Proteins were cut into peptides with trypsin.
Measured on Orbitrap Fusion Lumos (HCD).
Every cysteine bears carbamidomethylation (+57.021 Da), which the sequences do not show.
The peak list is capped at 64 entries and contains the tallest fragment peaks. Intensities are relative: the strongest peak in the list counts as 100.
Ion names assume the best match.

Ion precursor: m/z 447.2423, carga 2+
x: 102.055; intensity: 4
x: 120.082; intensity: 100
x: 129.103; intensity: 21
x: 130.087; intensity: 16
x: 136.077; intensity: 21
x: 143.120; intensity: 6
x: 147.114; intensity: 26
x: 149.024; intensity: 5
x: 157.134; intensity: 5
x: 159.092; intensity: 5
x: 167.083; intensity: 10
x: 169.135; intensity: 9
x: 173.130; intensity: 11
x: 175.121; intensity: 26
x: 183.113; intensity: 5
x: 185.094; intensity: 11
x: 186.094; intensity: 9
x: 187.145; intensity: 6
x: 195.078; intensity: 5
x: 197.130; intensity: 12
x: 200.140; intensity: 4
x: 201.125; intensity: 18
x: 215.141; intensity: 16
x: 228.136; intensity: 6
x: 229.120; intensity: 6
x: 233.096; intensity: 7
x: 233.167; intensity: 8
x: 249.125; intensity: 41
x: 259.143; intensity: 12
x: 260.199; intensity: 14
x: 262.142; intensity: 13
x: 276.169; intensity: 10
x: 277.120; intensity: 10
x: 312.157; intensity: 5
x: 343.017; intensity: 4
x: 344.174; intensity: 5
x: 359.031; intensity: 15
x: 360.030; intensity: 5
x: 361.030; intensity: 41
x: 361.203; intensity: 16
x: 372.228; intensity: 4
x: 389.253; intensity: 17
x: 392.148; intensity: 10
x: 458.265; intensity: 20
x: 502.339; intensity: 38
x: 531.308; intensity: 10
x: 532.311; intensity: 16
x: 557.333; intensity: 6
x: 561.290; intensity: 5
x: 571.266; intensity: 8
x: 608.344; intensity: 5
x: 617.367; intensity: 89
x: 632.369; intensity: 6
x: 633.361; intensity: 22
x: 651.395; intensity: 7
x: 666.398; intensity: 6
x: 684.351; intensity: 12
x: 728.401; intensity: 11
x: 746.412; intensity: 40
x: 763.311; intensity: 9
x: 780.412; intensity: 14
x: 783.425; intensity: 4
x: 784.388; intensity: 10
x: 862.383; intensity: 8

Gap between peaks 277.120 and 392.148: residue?
They sit 115.028 apart, and that matches aspartate (D) (residue mass 115.027).

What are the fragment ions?
102.06 E immonium | 120.08 F immonium | 175.12 y1 | 187.15 int(IT-CO) | 197.13 int(IT-H2O) | 201.13 int(DL-CO) | 215.14 int(IT) | 229.12 int(DL) | 249.13 a2 | 259.14 y2-NH3 | 276.17 y2 | 277.12 b2 | 372.23 y3-NH3 | 389.25 y3 | 392.15 b3 | 502.34 y4 | 617.37 y5 | 728.40 y6-H2O | 746.41 y6

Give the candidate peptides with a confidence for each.
FEDLITR
ID confidence: almost certain

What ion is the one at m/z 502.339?
At m/z 502.339 the ion is y4, which denotes the last 4 residues (LITR), charge 1+.